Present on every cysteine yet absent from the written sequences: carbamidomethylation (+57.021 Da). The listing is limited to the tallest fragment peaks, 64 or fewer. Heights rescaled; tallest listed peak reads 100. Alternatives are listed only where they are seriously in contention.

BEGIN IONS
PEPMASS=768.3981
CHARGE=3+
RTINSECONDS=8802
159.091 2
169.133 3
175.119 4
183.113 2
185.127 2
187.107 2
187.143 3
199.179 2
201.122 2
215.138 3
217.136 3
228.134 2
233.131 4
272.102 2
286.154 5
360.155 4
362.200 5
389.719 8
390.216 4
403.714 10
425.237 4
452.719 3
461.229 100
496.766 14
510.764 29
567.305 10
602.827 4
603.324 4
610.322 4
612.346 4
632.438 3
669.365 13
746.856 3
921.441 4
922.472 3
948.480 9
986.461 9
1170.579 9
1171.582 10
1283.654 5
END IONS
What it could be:
1) RLVNEGHDVIALDNFFTSQK	near certain
Mods: none
Calculated monoisotopic mass: 2302.1706 Da
Mass error: +0.8 ppm
Bonds covered: 10 of 19
Order not fixed by the main ion series: R1-E5, D13-F15, F16-T17, S18-K20
Ions assigned: 185.13 [internal IA], 362.20 [y3], 403.71 [b7++], 452.72 [b8-NH3++], 461.23 [b8++], 510.76 [b9++], 567.31 [b10++], 602.83 [b11++], 603.32 [b11++ 13C], 610.32 [y5], 612.35 [b5], 669.37 [b6], 921.44 [b8], 986.46 [y8], 1170.58 [y10], 1171.58 [y10 13C], 1283.65 [y11]

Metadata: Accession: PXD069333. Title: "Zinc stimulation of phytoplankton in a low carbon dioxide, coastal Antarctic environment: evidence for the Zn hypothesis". The protein sample was treated with trypsin for digestion. Measurements were performed with Orbitrap Fusion as the instrument.